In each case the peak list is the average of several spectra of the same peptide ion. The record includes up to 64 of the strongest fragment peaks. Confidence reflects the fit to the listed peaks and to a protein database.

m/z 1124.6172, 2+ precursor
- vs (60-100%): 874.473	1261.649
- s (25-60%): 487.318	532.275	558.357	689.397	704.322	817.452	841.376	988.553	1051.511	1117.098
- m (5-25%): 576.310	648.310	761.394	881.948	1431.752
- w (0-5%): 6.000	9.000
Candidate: FILLAMQGLPLPIHGDGSNVR
P(correct): 0.99
Chemical formula: C102H166N28O27S; Theoretical neutral mass: 2247.2198 Da; Residues the ladder does not order: F1-L4, P10-L11, P12-I13, G15-D16, G17-R21
Fragment assignments: 1261.649 y12, 874.473 b8, 1051.511 y10, 704.322 y7, 841.376 y8, 532.275 y5, 558.357 b5, 689.397 b6, 487.318 b4, 817.452 b7, 1431.752 y14

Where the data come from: The biological material was derived from Zea mays. Fragment ions were generated by CID.